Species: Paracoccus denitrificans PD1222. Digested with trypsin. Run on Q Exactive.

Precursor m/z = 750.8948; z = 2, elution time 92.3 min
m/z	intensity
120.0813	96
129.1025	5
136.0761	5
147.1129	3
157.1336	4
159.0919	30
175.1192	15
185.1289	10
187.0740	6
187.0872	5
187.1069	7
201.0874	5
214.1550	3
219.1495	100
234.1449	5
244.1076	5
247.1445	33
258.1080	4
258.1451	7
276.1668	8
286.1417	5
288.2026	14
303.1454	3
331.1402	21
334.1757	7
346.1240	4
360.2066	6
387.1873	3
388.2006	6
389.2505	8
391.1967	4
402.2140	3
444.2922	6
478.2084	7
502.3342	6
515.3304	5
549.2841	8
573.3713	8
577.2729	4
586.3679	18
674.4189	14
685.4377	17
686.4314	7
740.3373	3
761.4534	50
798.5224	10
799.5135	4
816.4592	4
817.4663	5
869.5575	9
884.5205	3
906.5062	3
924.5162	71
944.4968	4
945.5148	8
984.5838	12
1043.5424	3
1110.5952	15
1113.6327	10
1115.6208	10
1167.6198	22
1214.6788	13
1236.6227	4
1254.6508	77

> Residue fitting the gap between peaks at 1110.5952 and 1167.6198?
For a gap of 57.0246, the match is glycine (G), with residue mass 57.0215.

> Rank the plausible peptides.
{"FVSGWYSTALLTR": "99%"}

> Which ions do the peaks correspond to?
Imm-F (120.08); Imm-Y (136.08); AL-CO internal (157.13); Imm-W (159.09); y(1) (175.12); AL internal (185.13); VS internal (187.11); a(2) (219.15); GW internal (244.11); b(2) (247.14); y(2) (276.17); SGW internal (331.14); b(3) (334.18); y(3) (389.25); b(4) (391.20); y(4) (502.33); a(5) (549.28); y(5) (573.37); b(5) (577.27); y(6) (674.42); b(6) (740.34); y(7) (761.45); y(8)-H2O (906.51); y(8) (924.52); y(9) (1110.60); y(10) (1167.62); y(11) (1254.65)

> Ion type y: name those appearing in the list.
y1, y2, y3, y4, y5, y6, y7, y8, y9, y10 and y11.

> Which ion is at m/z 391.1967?
Peak at m/z 391.1967, assigned b(4): the first 4 residues (FVSG), charge 1+.

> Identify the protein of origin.
2-keto-myo-inositol dehydratase (Pden_1674, A1B2M7), residues 65 to 77.

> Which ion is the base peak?
The signal at m/z 219.1495 is annotated a(2): the first 2 residues (FV), charge 1+, minus CO.